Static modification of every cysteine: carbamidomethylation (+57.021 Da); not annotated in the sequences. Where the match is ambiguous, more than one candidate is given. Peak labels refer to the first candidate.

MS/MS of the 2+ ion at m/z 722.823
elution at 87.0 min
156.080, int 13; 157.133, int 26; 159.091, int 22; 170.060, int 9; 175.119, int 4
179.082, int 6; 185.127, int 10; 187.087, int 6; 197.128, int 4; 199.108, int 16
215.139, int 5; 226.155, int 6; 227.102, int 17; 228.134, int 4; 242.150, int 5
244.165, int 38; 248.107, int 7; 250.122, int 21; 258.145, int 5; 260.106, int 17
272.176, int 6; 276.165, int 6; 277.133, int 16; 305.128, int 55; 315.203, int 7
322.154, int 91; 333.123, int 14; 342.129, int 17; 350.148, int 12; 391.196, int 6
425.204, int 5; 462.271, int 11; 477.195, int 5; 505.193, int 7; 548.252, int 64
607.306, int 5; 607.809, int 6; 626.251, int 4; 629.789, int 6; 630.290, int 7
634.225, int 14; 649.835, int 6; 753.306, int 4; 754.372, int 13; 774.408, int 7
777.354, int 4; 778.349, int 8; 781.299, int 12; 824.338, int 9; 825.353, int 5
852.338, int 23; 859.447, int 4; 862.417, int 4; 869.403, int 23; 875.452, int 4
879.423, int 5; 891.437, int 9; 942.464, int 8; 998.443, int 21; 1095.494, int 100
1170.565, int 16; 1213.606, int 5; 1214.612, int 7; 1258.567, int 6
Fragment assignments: 244.17 = y2, 315.20 = y3, 462.27 = y4, 754.37 = y6, 869.40 = y7, 998.44 = y8, 1095.49 = y9, 548.25 = y9(2+), 1258.57 = y10, 629.79 = y10(2+), 350.15 = b2, 226.16 = y2-H2O, 322.15 = a2, 199.11 = int. PE-CO, 227.10 = int. PE, 342.13 = int. PED, 505.19 = int. YPED, 781.30 = int. PEDYEF, 159.09 = imm(W), 630.29 = y10(2+) iso1
Interpretation: WYPEDYEFAPK
Assignment confidence: 99%
Formula: C71H89N13O20; Monoisotopic mass: 1443.6347 Da; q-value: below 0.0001; Precursor neutral mass: 1443.631 Da

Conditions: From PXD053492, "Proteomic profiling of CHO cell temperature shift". Sample: Cricetulus griseus. Sample conditions: strain: CHO-K1 (monoclonal antibody producing); material: cells; medium: SFM-II; treatment: temperature shift to 31 °C. The digesting enzyme was trypsin. Fragment spectra were generated by HCD and measured on Orbitrap Eclipse.